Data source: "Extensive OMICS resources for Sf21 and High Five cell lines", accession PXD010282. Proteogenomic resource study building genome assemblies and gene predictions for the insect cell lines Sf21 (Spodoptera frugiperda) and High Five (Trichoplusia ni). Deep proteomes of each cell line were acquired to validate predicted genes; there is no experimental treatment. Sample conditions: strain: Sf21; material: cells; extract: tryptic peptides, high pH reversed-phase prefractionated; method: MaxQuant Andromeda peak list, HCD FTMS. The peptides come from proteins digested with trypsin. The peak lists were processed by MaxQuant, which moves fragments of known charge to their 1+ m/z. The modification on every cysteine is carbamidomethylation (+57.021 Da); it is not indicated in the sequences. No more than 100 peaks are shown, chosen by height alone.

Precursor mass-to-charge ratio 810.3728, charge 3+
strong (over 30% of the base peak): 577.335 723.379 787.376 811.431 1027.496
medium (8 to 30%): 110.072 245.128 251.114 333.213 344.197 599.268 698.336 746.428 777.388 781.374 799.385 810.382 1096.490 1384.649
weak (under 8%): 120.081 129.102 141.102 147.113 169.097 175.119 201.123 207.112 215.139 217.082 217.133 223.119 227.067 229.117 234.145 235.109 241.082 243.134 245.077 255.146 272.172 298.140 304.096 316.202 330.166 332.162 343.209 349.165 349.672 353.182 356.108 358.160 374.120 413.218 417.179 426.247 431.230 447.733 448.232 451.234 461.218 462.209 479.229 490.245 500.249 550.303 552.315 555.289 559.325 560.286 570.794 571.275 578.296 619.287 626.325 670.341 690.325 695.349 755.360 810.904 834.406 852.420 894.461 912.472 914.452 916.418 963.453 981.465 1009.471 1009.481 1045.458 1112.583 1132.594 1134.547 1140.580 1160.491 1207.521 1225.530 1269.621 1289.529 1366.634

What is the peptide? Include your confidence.
  [Acetyl]-AHPNHVTLDIEDEEPAEM[Oxidation]APR [0.99]

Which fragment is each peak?
m/z 110.072: immonium H
m/z 141.102: int(PA-28)
m/z 169.097: int(PA)
m/z 175.119: y1
m/z 201.123: int(VT)
m/z 215.139: int(TL)
m/z 217.082: int(ED-28)
m/z 223.119: a2
m/z 227.067: int(ED-18)
m/z 229.117: int(LD)
m/z 243.134: int(IE)
m/z 245.077: int(ED)
m/z 251.114: b2
m/z 255.146: y2-17
m/z 272.172: y2
m/z 298.140: int(EPA)
m/z 330.166: int(TLD)
m/z 343.209: y3
m/z 349.165: int(HPN)
m/z 349.672: b6^2
m/z 356.108: int(EDE-18)
m/z 358.160: int(DIE)
m/z 374.120: int(EDE)
m/z 426.247: y4-64
m/z 447.733: b8-18^2
m/z 448.232: int(PNHV)
m/z 462.209: b4
m/z 490.245: y4
m/z 555.289: y5-64
m/z 570.794: b10^2
m/z 571.275: a5
m/z 599.268: b5
m/z 619.287: y5
m/z 626.325: y6-64
m/z 670.341: a6
m/z 690.325: y6
m/z 698.336: b6
m/z 723.379: y7-64
m/z 781.374: b7-18
m/z 787.376: y7
m/z 799.385: b7
m/z 852.420: y8-64
m/z 894.461: b8-18
m/z 912.472: b8
m/z 916.418: y8
m/z 981.465: y9-64
m/z 1009.481: b9-18
m/z 1027.496: b9
m/z 1045.458: y9
m/z 1096.490: y10-64
m/z 1112.583: a10
m/z 1140.580: b10
m/z 1160.491: y10
m/z 1225.530: y11-64
m/z 1269.621: b11
m/z 1289.529: y11
m/z 1366.634: b12-18
m/z 1384.649: b12

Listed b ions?
b2, b4, b5, b6, b7, b8, b9, b10, b11 and b12.